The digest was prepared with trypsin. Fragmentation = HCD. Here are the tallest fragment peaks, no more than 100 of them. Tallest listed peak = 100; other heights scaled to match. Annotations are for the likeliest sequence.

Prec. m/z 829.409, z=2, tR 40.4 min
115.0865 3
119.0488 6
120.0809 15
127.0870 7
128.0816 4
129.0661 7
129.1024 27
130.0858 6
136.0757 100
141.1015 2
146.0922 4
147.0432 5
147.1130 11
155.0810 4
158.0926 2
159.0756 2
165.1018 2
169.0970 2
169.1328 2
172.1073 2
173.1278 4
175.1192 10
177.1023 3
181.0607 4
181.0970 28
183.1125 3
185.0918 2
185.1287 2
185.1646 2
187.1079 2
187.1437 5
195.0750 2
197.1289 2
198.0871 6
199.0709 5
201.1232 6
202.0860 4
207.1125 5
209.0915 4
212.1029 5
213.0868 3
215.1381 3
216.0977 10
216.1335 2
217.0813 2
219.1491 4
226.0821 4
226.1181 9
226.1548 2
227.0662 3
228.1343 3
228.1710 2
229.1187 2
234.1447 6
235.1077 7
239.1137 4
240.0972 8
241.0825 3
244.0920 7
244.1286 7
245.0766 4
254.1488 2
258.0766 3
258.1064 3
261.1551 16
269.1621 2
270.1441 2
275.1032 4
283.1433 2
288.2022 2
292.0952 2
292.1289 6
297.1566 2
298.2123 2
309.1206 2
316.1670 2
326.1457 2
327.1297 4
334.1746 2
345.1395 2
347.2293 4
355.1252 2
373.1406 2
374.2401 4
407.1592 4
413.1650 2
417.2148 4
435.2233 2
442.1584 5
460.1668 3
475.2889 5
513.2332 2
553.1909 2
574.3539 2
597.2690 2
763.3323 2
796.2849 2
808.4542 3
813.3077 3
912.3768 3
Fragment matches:
y1 147.1130
y2 261.1551
y3 374.2401
y4 475.2889
y5 574.3539
y7 808.4542
b2 292.1289
b3 407.1592
y1-H2O 129.1024
y1-NH3 130.0858
y2-NH3 244.1286
b2-NH3 275.1032
VSF-H2O internal 316.1670
ENT-H2O internal 327.1297
VSF internal 334.1746
ENT internal 345.1395
TVSF internal 435.2233
DENT internal 460.1668
imm. F 120.0809
imm. Y 136.0757
Rank 1: YQDENTVSFVTLNK - 0.99
Modified residues: none | Elemental formula: C73H112N18O26 | Theoretical neutral mass: 1656.7995 Da | Matched intensity: 43% | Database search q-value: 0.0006